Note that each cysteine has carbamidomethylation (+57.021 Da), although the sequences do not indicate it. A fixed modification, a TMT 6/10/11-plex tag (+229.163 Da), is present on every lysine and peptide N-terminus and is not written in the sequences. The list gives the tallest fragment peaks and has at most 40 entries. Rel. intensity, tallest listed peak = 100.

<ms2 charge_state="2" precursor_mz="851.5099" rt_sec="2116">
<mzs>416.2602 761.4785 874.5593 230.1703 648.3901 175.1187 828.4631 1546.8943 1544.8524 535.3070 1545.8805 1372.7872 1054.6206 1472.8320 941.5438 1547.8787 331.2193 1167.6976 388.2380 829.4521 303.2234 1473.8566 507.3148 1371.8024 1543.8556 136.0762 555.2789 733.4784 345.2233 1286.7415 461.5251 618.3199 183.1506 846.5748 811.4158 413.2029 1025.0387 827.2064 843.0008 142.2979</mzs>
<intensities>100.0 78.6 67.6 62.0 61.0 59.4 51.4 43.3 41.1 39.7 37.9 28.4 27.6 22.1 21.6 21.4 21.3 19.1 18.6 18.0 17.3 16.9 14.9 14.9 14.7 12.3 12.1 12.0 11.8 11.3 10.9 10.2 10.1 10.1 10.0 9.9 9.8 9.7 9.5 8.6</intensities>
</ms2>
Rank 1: TGFLLLPLSDAAVR
Estimated probability: 99%
Mods: only the fixed ones
Calculated mass: 1701.0028 Da
Bond coverage: 10 of 13
Source protein: Desmoplakin spectrin-like domain-containing protein (LOC107050955, A0A8V0Y0I0)
Taxon: Gallus gallus
Precursor neutral mass: 1701.005 Da
Order not fixed by the main ion series: P7-L8, S9-D10, A12-V13
What each peak is: 175.1187 is y1, 230.1703 is whole tag, 303.2234 is a1, 331.2193 is b1, 345.2233 is y3, 388.2380 is b2, 413.2029 is internal PLSD, 416.2602 is y4, 507.3148 is a3, 535.3070 is b3, 555.2789 is internal PLSDAA, 618.3199 is y6, 648.3901 is b4, 733.4784 is a5, 761.4785 is b5, 811.4158 is y8-17, 828.4631 is y8, 843.0008 is prec-17^2, 874.5593 is b6, 941.5438 is y9, 1054.6206 is y10, 1167.6976 is y11, 1286.7415 is b10, 1371.8024 is y13

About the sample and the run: The sample under study is from Gallus gallus. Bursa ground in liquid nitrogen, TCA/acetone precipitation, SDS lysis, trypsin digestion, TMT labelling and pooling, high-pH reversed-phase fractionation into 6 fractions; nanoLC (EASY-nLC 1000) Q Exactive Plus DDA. Sample details: strain: specific-pathogen-free chicken; material: bursa of Fabricius; fraction: 5. Enzyme used for proteolysis: trypsin. For these measurements the instrument was Q Exactive Plus and fragmentation was done by HCD.